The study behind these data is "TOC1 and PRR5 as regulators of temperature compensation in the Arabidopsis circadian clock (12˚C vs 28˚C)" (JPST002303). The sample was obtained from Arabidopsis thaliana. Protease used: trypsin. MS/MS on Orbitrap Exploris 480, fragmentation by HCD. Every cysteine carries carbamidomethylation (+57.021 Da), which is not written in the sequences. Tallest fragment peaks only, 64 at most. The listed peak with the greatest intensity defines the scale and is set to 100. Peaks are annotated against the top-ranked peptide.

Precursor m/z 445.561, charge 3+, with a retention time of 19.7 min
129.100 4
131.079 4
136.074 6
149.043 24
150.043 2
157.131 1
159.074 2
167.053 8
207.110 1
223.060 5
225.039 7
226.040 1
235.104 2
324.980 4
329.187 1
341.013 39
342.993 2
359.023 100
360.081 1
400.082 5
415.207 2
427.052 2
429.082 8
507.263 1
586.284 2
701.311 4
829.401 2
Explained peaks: imm Y = 136.074 | a2 = 131.079 | y7 = 701.311 | y8 = 829.401 | y6 = 586.284 | b2 = 159.074 | y8(2+) = 415.207 | y3 = 329.187 | y10(2+) = 507.263
Candidate: SAYAIKDGAEGPR, highly likely
Mods: none; Chemical formula: C57H91N17O20; Intensity explained: 10%; Cleavages seen: 6 of 12; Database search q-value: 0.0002; Observed mass: 1333.661 Da; Order not fixed by the main ion series: S1-A2, A4-I5, G8-E10, G11-R13